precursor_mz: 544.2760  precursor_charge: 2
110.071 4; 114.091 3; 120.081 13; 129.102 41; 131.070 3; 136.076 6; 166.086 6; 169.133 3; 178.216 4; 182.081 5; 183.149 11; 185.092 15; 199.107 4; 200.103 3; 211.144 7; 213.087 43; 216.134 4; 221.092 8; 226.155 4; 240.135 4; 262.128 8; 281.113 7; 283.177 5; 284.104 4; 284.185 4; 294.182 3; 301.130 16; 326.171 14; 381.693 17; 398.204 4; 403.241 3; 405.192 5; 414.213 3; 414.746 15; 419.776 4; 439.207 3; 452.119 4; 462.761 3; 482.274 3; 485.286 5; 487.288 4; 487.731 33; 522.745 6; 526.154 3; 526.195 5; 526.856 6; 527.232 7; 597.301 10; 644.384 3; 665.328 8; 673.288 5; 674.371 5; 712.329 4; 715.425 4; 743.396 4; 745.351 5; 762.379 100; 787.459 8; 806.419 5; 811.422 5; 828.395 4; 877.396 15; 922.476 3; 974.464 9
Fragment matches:
  166.086 y1
  281.113 y2
  665.328 y6
  762.379 y7
  381.693 y7(2+)
  877.396 y8
  439.207 y8(2+)
  974.464 y9
  487.731 y9(2+)
  211.144 b2
  326.171 b3
  922.476 b9
  745.351 y7-17
  183.149 a2
  185.092 int(PD-28)
  200.103 int(AQ)
  213.087 int(PD)
  283.177 int(PGK)
  398.204 int(DPGK)
  482.274 int(PGKAQ)
  597.301 int(PGKAQD)
  120.081 imm F
Peptide call: LPDPGKAQDF, 99%
Mods: none
Calculated mass: 1086.5346 Da
Precursor mass error: +2.6 ppm
Backbone bonds with an ion: 6 of 9
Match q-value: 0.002
Residues the ladder does not order: G5-Q8

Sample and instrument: The sample was sourced from Homo sapiens. Recorded for this sample: extract: HLA-I bound peptides (immunoprecipitation). Peptides analyzed as is, no protease digest. The peptide ions were fragmented by HCD; the mass spectrometer was Orbitrap Fusion Lumos.